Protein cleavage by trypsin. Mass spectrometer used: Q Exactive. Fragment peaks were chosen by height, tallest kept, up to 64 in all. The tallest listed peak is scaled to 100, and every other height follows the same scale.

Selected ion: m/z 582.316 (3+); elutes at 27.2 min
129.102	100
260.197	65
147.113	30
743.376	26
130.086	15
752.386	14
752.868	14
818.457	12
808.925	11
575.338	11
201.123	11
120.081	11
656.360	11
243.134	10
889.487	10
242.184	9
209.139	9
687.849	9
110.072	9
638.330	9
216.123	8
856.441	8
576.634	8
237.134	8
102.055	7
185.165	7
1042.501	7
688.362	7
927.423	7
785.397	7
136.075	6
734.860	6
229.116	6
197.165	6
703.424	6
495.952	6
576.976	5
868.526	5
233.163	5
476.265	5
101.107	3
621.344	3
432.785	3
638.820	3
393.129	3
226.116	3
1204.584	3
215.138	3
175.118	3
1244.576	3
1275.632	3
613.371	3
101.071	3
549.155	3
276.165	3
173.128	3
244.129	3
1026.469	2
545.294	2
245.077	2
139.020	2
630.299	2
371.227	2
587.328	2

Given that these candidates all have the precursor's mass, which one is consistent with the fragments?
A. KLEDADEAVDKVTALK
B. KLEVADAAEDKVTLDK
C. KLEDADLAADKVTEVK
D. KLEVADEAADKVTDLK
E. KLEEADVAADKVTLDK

KLEVADEAADKVTDLK, choice D. b and y ions matched: 8 for A, 16 for B, 14 for C, 21 for D and 14 for E.

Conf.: secure, 99%
Annotated peaks: 147.11 [y1] | 260.20 [y2] | 476.27 [y4] | 575.34 [y5] | 703.42 [y6] | 818.46 [y7] | 889.49 [y8] | 545.29 [y10^2] | 1204.58 [y11] | 1275.63 [y12] | 638.33 [y12^2] | 687.85 [y13^2] | 752.39 [y14^2] | 808.93 [y15^2] | 242.18 [b2] | 371.23 [b3] | 656.36 [b6] | 785.40 [b7] | 856.44 [b8] | 1042.50 [b10] | 743.38 [b14^2] | 129.10 [y1-H2O] | 130.09 [y1-NH3] | 734.86 [b14-NH3^2] | 101.11 [a1] | 576.63 [precursor-NH3^3] | 173.13 [internal-VT-CO] | 201.12 [internal-VT] | 215.14 [internal-LE-CO] | 229.12 [internal-EV] | 243.13 [internal-LE] | 244.13 [internal-DK] | 245.08 [internal-DE] | 102.06 [imm(E)]